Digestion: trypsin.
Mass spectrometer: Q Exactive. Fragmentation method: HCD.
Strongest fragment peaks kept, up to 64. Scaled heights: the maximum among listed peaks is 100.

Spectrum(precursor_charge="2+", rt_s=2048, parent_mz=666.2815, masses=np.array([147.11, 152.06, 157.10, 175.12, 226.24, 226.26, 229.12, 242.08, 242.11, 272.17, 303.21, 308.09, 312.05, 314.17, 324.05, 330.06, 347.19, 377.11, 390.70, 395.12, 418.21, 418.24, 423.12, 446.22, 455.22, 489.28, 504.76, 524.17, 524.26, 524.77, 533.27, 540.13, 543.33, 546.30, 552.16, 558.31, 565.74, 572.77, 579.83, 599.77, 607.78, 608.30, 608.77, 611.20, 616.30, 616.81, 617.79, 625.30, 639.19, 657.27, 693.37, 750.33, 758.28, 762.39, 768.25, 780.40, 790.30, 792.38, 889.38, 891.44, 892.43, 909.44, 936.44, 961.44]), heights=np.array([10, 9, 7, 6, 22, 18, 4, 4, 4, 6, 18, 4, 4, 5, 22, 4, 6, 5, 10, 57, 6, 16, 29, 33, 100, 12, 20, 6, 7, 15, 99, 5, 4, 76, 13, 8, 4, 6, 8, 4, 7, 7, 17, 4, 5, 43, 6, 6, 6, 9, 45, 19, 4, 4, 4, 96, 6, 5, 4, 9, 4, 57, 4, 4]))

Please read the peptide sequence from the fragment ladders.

Neutral mass 1330.548 Da (precursor m/z 666.2815, 2+).

y ladder, read from the C-terminal end, beginning with water plus a proton (19.018):
y1 147.11: +128.09 = K
y2 303.21: +156.10 = R
y3 418.24: +115.03 = D
y4 489.28: +71.04 = A
y5 546.30: +57.02 = G
y6 693.37: +147.07 = F
y7 780.40: +87.03 = S
y8 909.44: +129.04 = E
Mass difference, last y ion to MH+: 422.12 = a gap that this step does not resolve

b series, N-terminal residue first, counted from a proton (1.007):
b ion 324.05: +323.04 = a gap that this step does not resolve
b ion 423.12: +99.07 = V
b ion 552.16: +129.04 = E
b ion 639.19: +87.03 = S

Putting the steps together: <323.04>VESFGADRK. This is not a full sequence.

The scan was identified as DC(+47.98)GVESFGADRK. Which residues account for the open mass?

323.04 = DC(+47.98)G (calculated 323.042)
Whole peptide: calculated 1330.546 Da, measured 1330.548.

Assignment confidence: 90%
Fragment annotation: 147.11 = y1 | 157.10 = internal-GV | 229.12 = internal-VE | 303.21 = y2 | 308.09 = internal-C(+47.98)GV | 324.05 = b3 | 347.19 = y6++ | 390.70 = y7++ | 395.12 = a4 | 418.24 = y3 | 423.12 = b4 | 446.22 = y8-H2O++ | 455.22 = y8++ | 489.28 = y4 | 504.76 = y9++ | 524.17 = a5 | 524.26 = y10-H2O++ | 533.27 = y10++ | 546.30 = y5 | 552.16 = b5 | 599.77 = y11-H2O++ | 608.77 = y11++ | 639.19 = b6 | 657.27 = p-H2O++ | 693.37 = y6 | 762.39 = y7-H2O | 768.25 = b7-H2O | 780.40 = y7 | 891.44 = y8-H2O | 909.44 = y8